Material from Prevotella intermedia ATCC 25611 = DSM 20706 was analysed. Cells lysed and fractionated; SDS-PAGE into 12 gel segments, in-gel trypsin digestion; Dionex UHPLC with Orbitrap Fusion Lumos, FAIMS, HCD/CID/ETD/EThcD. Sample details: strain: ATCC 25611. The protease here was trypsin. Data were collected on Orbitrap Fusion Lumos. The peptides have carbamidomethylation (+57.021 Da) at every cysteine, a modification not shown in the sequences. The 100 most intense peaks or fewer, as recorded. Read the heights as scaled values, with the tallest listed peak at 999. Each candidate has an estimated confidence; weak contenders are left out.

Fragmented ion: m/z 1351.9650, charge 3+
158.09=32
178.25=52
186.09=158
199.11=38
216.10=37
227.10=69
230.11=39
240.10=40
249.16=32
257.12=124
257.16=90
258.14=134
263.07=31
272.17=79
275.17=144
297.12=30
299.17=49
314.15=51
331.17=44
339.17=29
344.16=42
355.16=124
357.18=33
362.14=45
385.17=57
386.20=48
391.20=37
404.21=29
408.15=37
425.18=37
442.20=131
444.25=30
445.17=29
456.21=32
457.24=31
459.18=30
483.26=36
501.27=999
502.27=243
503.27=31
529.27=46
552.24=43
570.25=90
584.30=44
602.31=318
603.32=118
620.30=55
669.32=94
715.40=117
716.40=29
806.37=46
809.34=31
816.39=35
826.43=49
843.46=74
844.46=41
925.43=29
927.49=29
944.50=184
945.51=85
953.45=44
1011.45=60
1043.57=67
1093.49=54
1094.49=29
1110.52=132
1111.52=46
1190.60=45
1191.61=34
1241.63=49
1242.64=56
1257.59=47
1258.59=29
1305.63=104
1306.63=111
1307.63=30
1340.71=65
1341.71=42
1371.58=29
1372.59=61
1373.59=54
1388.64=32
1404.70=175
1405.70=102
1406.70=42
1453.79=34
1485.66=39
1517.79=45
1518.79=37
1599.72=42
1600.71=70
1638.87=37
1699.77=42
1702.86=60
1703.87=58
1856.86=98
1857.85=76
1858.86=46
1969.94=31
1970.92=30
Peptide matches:
1) NAAGQPTGEGQVFMNYDNTNELGQIVDM(+15.99)VTQLTPEQK | 0.99
Mods: oxidation on M28 | Chemical formula: C171H269N47O63S2 | Calculated mass: 4052.8732 Da | Precursor error: -0.0 ppm | Matched intensity: 79% | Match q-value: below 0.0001 | From protein: Biopolymer transporter ExbD (CTM46_04295, A0A2D3LJF0) | Stretches of unproven order: N1-A2, P6-Q11, M14-L22, G23-Q24, Q36-K37
Peak assignments:
158.09  a2
186.09  b2
199.11  PT internal
216.10  NT internal
227.10  PE internal
230.11  TQ internal
240.10  b3-NH3
257.12  b3
257.16  y2-H2O
258.14  y2-NH3
263.07  DM(+15.99) internal
275.17  y2
297.12  b4-NH3
299.17  LGQ internal
314.15  b4
339.17  NEL-H2O internal
355.16  PEQ internal
357.18  NEL internal
362.14  VDM(+15.99) internal
385.17  PTGE internal
386.20  y3-H2O
404.21  y3
425.18  b5-NH3
442.20  b5
444.25  TQLT internal
456.21  TPEQ internal
459.18  NTNE internal
483.26  y4-H2O
501.27  y4
502.27  y4 M+1
503.27  y4 M+2
570.25  PTGEGQ internal
584.30  y5-H2O
602.31  y5
603.32  y5 M+1
715.40  y6
716.40  y6 M+1
809.34  b9-NH3
826.43  y7-NH3
843.46  y7
844.46  y7 M+1
944.50  y8
945.51  y8 M+1
1011.45  b11
1043.57  y9
1093.49  b12-NH3
1110.52  b12
1111.52  b12 M+1
1190.60  y10
1191.61  y10 M+1
1241.63  y11-CH4SO
1242.64  y11-CH4SO M+1
1257.59  b13
1258.59  b13 M+1
1305.63  y11
1306.63  y11 M+1
1307.63  y11 M+2
1340.71  y12-CH4SO
1341.71  y12-CH4SO M+1
1404.70  y12
1405.70  y12 M+1
1406.70  y12 M+2
1453.79  y13-CH4SO
1517.79  y13
1518.79  y13 M+1
1638.87  y15-CH4SO
1702.86  y15
1703.87  y15 M+1